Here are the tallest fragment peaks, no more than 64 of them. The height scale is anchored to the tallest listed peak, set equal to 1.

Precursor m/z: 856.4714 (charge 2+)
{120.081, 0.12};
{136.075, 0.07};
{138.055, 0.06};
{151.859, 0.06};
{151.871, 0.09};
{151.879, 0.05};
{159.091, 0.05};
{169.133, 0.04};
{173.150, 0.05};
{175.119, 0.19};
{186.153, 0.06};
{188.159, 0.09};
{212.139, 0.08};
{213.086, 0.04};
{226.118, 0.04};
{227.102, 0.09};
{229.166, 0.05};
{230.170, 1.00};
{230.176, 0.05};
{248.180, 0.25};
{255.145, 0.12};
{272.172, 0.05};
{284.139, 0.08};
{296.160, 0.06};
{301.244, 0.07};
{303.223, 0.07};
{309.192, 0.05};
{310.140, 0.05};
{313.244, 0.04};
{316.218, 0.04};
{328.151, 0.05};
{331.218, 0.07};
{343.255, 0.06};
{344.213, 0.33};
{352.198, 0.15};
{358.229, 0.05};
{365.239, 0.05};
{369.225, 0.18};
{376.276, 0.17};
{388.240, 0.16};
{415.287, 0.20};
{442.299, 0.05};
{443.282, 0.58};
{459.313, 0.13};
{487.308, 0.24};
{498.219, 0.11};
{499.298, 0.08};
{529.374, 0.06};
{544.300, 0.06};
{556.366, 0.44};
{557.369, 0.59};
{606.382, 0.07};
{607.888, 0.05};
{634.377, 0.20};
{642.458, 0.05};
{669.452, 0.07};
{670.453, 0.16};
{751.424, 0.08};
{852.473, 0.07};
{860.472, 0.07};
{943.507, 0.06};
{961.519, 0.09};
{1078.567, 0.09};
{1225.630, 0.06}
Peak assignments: y1 175.119, y2 272.172, y3 369.225, y6 751.424, y7 852.473, y9 1078.567, y10 1225.630, b1 331.218, b2 388.240, b3 487.308, b4 634.377, b6 860.472, b7 961.519, y2-NH3 255.145, y3-NH3 352.198, b7-H2O 943.507, a1 303.223, a3 459.313, a4 606.382, int PET-H2O 310.140, int PET 328.151, imm F 120.081, imm W 159.091, intact tag 230.170
Call: [+229.1629]-TGVFPETPWVPPR
How sure: 0.99
Not ruled out: none in contention
PTMs: a TMT 6/10/11-plex tag on the N-terminus
Chemical formula: C79[13C]4H123N18[15N]O20
Calculated monoisotopic mass: 1710.9296 Da
Cleavages seen: 9 of 12
Source protein: 1-acyl-sn-glycerol-3-phosphate acyltransferase delta (Agpat4, Q924S1)
Residues: 291-303
Order not shown by the fragments: P5-E6, P8-V10

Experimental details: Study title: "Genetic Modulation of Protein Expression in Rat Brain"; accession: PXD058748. The sample derives from Rattus norvegicus. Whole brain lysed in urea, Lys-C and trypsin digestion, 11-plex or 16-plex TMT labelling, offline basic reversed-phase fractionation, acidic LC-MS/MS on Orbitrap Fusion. Conditions of this sample: material: whole brain. Cleavage enzyme: trypsin. Instrument: Orbitrap Fusion (fragmentation by HCD).